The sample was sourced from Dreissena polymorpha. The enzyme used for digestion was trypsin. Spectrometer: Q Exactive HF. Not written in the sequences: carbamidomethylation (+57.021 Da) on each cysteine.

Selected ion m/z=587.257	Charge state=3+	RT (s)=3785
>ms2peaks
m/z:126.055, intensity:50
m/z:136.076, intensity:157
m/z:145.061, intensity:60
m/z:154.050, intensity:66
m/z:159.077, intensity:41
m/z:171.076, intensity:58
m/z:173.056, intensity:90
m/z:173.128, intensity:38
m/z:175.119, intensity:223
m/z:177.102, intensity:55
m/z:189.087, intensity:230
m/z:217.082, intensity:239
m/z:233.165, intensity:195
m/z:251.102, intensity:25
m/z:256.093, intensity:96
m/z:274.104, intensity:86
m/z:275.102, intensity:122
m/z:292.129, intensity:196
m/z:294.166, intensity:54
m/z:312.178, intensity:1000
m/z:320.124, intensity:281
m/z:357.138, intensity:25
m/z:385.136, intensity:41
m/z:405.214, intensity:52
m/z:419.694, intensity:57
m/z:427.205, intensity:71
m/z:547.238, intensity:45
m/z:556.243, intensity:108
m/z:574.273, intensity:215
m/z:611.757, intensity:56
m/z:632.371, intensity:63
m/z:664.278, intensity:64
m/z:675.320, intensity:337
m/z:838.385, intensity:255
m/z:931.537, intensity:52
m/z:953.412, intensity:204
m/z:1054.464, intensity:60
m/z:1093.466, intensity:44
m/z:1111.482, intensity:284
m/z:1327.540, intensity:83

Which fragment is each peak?
Y immonium (136.076), a2 (145.061), internal-GT (159.077), b2 (173.056), y1 (175.119), internal-SE-CO (189.087), internal-SE (217.082), internal-SEG-H2O (256.093), internal-SEG (274.104), a3 (292.129), y2-H2O (294.166), y2 (312.178), b3 (320.124), internal-GFIS (405.214), y6^2 (419.694), y3 (427.205), y9-H2O^2 (547.238), y9^2 (556.243), y4 (574.273), y10-H2O^2 (611.757), y11^2 (664.278), y5 (675.320), y6 (838.385), y7 (953.412), y8 (1054.464), y9-H2O (1093.466), y9 (1111.482)

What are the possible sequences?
{"N(+0.98)GFISEGTDYTFDHR": "95%"}